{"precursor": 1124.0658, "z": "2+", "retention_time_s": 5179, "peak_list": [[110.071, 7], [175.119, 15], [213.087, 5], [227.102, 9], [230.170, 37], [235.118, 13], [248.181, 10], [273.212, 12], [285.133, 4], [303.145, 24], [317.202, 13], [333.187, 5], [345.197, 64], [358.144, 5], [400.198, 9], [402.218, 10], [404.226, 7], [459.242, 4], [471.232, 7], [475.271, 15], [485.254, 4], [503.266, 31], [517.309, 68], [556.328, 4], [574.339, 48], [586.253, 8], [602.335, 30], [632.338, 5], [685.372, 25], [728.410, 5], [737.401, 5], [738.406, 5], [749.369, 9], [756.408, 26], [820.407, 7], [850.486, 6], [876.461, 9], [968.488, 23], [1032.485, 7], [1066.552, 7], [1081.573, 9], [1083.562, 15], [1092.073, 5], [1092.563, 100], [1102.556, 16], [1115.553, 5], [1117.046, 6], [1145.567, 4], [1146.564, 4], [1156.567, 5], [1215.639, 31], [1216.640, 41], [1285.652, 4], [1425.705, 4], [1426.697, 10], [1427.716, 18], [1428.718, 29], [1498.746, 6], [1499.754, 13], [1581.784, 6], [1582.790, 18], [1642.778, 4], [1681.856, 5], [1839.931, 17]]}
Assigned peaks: y1 +R (175.119); y3 +GT (333.187); y4 +A (404.226); y5 +L (517.309); y6 +D (632.338); y8 +ML (876.461); y10 +PE (1102.556); y11 +L (1215.639); y13 +PD (1427.716); y14 +A (1498.746); b1 +[+229.1629]-N[+0.9840] (345.197); b2 +G (402.218); b3 +T (503.266); b4 +V (602.335); b5 +M[+15.9949] (749.369); b6 +A (820.407); b8 +PD (1032.485); b9 +L (1145.567); y15-CH4SO (1581.784); b3-H2O (485.254); b5-CH4SO (685.372); b6-CH4SO (756.408); b8-CH4SO (968.488); b9-CH4SO (1081.573); a1 (317.202); a3 (475.271); a4 (574.339); p-NH3++ (1115.553); int(PEM) (358.144); int(PEMLD) (586.253); tag ion (230.170); b9 13C (1146.564); y11 13C (1216.640); y13 13C (1428.718)
Peptide call: [+229.1629]-N[+0.9840]GTVM[+15.9949]APDLPEMLDLAGTR
Certainty: secure
Elemental formula: C92[13C]4H160N23[15N]O33S2
Theoretical neutral mass: 2246.1126 Da
Precursor mass error: +2.0 ppm
Bond coverage: 14 of 18
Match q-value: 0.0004
Neutral mass: 2246.117 Da
Order not fixed by the main ion series: P7-D8, P10-E11, M12-L13, G17-T18

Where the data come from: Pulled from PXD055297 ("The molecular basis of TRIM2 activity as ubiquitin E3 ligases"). The study's record names Homo sapiens and Mus musculus. Conditions of this sample: method: TMT isobaric labelling, high pH reversed-phase fractionation, nanoLC-MS/MS DDA; fraction: fraction 10. Cleaved with trypsin. These are HCD spectra.